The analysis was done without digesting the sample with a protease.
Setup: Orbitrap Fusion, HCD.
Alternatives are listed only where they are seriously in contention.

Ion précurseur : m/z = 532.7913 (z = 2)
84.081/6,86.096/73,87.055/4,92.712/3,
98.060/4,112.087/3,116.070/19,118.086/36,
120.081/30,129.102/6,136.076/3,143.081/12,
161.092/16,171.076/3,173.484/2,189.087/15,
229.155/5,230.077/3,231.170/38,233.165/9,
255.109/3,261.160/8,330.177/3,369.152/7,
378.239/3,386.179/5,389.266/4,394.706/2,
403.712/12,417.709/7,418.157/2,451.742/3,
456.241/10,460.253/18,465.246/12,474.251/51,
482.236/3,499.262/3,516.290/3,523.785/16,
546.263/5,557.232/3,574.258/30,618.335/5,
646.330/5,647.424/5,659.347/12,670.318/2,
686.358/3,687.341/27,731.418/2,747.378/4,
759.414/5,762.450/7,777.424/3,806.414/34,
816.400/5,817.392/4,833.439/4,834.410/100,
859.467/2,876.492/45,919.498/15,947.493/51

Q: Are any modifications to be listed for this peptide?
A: The answer is no.

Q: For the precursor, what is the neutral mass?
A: The m/z less the proton mass (1.00728), all multiplied by 2, is 1063.568 Da.

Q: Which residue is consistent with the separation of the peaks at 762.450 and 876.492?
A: For a gap of 114.042, the match is asparagine (N), with residue mass 114.043.

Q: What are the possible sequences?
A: STNDRLFLV
Chance of being right: 99%

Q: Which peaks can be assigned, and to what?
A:
ion	m/z
y1	118.086
y2	231.170
y3	378.239
y5	647.424
y6	762.450
y7	876.492
b2	189.087
b4	418.157
b5	574.258
b6	687.341
b7	834.410
b7^2	417.709
b8	947.493
b8^2	474.251
y7-NH3	859.467
b2-H2O	171.076
b5-NH3	557.232
b6-NH3	670.318
b7-H2O	816.400
b8-H2O^2	465.246
a2	161.092
a5	546.263
a6	659.347
a7	806.414
a8	919.498
precursor-H2O^2	523.785
ND internal	230.077
LF-CO internal	233.165
LF internal	261.160
NDR internal	386.179
NDRL internal	499.262
imm. L/I	86.096
imm. N	87.055
imm. R-NH3	112.087
imm. F	120.081

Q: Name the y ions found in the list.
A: y1, y2, y3, y5, y6 and y7.

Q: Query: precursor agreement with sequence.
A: Calculated m/z: 532.7904; error: +1.7 ppm.